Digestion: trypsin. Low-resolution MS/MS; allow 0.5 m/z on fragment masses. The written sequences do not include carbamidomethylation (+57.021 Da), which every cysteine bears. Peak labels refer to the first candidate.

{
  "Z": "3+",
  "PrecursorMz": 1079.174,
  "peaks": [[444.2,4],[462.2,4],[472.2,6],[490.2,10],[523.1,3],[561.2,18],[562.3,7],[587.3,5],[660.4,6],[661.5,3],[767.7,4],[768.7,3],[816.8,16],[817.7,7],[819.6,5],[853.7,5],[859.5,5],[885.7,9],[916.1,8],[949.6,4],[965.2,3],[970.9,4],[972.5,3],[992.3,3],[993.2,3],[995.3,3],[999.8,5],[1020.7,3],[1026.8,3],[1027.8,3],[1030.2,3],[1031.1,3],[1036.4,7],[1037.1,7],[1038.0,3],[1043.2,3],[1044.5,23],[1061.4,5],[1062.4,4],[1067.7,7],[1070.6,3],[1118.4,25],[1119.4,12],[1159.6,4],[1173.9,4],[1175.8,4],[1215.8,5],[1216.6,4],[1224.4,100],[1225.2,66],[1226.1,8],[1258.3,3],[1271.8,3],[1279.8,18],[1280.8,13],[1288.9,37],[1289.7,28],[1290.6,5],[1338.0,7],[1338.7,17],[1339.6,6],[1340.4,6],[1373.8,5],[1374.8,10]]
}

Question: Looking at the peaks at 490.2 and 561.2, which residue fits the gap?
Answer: The gap equals 71.0 and corresponds to alanine (A), which has a residue mass of 71.0.

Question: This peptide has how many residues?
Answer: The peptide has 28 residues.

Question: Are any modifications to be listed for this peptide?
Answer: Yes, cyclisation to pyroglutamate on the N-terminus.

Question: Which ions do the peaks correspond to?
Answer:
| m/z | ion |
|---|---|
| 444.2 | y4 |
| 1044.5 | y9 |
| 885.7 | y15^2 |
| 949.6 | y16^2 |
| 993.2 | y17^2 |
| 1118.4 | y19^2 |
| 1175.8 | y20^2 |
| 1224.4 | y21^2 |
| 1373.8 | y24^2 |
| 490.2 | b4 |
| 561.2 | b5 |
| 660.4 | b6 |
| 1279.8 | y22-H2O^2 |
| 472.2 | b4-H2O |
| 816.8 | y21^3 or y14^2 |
| 1288.9 | y22^2 or y11 |
| 562.3 | b5 M+1 |

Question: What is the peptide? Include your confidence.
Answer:
* [-17.0265]-QQSYAVEPDYSSQHVNMDEFRPISVLGR - near certain, 99%

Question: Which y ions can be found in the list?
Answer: y4, y9, y15, y16, y17, y19, y20, y21 and y24.